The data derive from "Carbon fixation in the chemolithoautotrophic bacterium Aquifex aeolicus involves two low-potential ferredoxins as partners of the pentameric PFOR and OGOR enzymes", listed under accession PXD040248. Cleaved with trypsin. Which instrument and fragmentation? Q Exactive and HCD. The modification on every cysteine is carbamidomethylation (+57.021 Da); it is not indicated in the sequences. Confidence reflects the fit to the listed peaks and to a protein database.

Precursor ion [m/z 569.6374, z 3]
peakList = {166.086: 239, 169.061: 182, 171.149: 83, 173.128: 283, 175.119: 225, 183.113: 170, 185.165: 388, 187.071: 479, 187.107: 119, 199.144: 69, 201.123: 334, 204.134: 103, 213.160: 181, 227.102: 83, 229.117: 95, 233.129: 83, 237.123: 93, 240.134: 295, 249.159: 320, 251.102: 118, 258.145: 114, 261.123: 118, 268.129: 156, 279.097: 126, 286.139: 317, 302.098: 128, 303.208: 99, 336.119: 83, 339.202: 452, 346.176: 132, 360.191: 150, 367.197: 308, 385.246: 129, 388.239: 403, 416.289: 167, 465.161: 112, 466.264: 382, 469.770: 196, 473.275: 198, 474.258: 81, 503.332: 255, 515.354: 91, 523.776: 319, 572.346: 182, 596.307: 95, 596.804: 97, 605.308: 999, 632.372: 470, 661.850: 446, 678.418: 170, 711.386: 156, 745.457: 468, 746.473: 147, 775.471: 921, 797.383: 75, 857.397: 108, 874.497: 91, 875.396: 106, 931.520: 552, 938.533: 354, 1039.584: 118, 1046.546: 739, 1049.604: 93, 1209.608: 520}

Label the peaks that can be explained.
y(1) 175.12, y(4) 503.33, y(5) 632.37, y(6) 745.46, y(7) 874.50, y(8) 931.52, y(8)(2+) 466.26, y(9) 1046.55, y(9)(2+) 523.78, y(10) 1209.61, y(10)(2+) 605.31, y(11)(2+) 661.85, y(12)(2+) 711.39, b(2) 187.07, b(3) 286.14, y(10)-18(2+) 596.31, b(2)-18 169.06, b(3)-18 268.13, b(4)-18 367.20, a(3) 258.15, VV-28 internal 171.15, SL-28 internal 173.13, SL-18 internal 183.11, VI-28 internal 185.17, VV internal 199.14, SL internal 201.12, VI internal 213.16, YD-28 internal 251.10, YD internal 279.10, DGE internal 302.10, YDG internal 336.12, YDGE internal 465.16, y(10)-18(2+) M+1 596.80

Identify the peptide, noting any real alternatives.
EGVVIYDGEIESLKR (0.99)